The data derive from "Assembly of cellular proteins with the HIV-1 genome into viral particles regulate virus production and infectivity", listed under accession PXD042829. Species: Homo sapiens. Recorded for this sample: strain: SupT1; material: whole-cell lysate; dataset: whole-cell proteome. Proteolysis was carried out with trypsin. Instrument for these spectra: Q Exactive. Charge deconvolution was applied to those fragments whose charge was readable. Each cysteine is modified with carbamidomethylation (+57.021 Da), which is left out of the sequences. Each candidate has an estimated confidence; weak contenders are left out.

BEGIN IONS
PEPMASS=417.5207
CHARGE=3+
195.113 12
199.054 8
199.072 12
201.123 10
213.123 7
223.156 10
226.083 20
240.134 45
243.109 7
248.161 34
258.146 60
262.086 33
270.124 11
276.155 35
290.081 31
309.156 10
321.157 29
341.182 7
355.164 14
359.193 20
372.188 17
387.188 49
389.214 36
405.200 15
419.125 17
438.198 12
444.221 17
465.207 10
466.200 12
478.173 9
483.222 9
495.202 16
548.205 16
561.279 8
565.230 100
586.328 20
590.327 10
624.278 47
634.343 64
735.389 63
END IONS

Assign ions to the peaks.
276.16 y2 +EK; 405.20 y3 +E; 565.23 y4 +C; 258.15 b2 +KE; 372.19 b3 +N; 387.19 y3-H2O; 548.21 y4-NH3; 240.13 b2-H2O; 355.16 b3-NH3; 483.22 b4-NH3; 419.13 internal-CEE

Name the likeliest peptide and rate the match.
KENQWCEEK (99%)

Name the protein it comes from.
S-phase kinase-associated protein 1 (SKP1, P63208), residues 155 to 163.

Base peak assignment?
m/z 565.230 = y4; the last 4 residues (CEEK), charge 1+.